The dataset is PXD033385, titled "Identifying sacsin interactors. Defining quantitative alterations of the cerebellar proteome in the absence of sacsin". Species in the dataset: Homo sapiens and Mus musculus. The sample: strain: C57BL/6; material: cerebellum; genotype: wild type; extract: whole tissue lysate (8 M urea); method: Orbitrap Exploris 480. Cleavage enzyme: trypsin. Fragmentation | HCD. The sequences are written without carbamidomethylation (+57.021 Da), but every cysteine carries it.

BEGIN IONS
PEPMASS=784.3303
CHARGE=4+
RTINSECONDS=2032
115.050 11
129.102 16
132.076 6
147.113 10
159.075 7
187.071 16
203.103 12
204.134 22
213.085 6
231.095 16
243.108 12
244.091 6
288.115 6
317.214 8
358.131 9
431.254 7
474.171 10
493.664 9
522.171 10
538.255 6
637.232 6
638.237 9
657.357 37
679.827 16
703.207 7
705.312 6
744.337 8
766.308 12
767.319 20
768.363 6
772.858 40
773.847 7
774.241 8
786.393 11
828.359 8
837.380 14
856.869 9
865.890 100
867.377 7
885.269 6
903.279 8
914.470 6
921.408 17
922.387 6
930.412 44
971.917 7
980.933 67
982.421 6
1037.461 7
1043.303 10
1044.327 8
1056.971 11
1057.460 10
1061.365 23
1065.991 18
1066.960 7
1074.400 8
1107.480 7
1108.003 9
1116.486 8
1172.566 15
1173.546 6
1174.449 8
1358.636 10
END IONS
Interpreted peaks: y16^2 at 865.890, y18^2 at 980.933, y17^2 at 930.412, y14^2 at 772.858, y6 at 657.357, b11 at 1061.365, y2 at 204.134, y20^2 at 1065.991, y17-H2O^2 at 921.408, int(ET) at 231.095, y1-H2O at 129.102, y12^2 at 679.827, int(DA) at 187.071, y10 at 1172.566, y15^2 at 837.380, b3 at 243.108, int(ET-CO) at 203.103, y7 at 786.393, b2 at 115.050, y20-H2O^2 at 1056.971, y12 at 1358.636, y1 at 147.113, y20-NH3^2 at 1057.460, y21-NH3^2 at 1108.003, y16-H2O^2 at 856.869, b4 at 358.131, b9 at 903.279, b8 at 774.241, y3 at 317.214, y13^2 at 744.337, b11-NH3 at 1044.327, b12 at 1174.449, y15-H2O^2 at 828.359, b7 at 703.207, y4 at 431.254, y19^2 at 1037.461, y18-H2O^2 at 971.917, int(TG) at 159.075, int(ET-H2O) at 213.085, int(QD) at 244.091, b9-H2O at 885.269
Peptide: GGQDDDDAETGLTEGEGEGEEEKEPENLGK
How sure: 99%
Mods: none; Molecular formula: C124H192N34O61; Calculated mass: 3133.2967 Da; Precursor mass error: -1.5 ppm; Matched intensity: 79%; Cleavages seen: 22 of 29; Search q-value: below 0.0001; Measured neutral mass: 3133.292 Da; Order not shown by the fragments: G19-E20, E21-K23, P25-E26